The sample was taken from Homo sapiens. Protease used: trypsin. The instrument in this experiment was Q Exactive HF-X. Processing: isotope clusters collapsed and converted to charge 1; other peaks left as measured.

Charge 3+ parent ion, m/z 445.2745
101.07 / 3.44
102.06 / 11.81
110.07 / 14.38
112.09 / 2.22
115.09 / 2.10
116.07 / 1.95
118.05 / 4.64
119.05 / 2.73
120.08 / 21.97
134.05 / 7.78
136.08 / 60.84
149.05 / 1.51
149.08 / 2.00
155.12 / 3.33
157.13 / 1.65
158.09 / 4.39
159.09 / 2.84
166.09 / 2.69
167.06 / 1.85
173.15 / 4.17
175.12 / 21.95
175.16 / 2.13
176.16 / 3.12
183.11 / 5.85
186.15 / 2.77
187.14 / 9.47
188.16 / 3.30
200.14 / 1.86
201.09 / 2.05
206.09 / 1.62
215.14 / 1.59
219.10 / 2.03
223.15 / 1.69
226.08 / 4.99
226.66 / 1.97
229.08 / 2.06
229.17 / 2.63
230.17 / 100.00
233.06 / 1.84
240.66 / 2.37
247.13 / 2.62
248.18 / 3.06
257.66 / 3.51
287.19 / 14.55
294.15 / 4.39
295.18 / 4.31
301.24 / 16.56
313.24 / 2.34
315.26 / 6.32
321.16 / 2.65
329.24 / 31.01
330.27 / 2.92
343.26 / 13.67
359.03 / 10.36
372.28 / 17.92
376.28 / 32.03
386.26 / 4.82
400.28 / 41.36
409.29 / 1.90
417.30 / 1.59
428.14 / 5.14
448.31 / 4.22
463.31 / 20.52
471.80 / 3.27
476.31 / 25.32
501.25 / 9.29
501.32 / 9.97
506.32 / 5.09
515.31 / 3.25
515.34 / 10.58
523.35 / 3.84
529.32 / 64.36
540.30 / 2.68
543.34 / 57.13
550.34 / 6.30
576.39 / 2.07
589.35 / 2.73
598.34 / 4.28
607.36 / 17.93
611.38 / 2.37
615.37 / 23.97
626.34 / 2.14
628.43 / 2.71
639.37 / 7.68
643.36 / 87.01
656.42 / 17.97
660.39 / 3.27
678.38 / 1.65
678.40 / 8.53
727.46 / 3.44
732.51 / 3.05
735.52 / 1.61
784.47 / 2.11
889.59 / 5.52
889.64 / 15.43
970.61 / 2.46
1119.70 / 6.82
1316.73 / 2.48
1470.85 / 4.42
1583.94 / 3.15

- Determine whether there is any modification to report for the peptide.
  Yes; a TMT 6/10/11-plex tag on the N-terminus and a TMT 6/10/11-plex tag on K9.

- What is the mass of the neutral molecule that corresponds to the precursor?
  A neutral mass of 1332.802 Da follows from (m/z − 1.00728) × 3.

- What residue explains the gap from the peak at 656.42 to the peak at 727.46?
  The two peaks differ by 71.04; this matches alanine (A), residue mass 71.04.

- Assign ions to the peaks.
  y1 376.28, y2 463.31, y3 550.34, y4 607.36, y5 678.40, b1 329.24, b3 543.34, b4 656.42, b5 727.46, b6 784.47, y2-H2O++ 223.15, y4-H2O 589.35, y4-H2O++ 295.18, y5-H2O 660.39, a1 301.24, a3 515.34, a4 628.43, intact tag 230.17

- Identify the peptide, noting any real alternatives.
  (+229.16)-VDVIAGSSK(+229.16)
Certainty: almost certain

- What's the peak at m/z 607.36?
  m/z 607.36 is assigned as y4, that is, the last 4 residues (GSSK), charge 1+.

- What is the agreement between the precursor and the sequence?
  The mass error is -0.1 ppm, as the calculated m/z is 445.2746.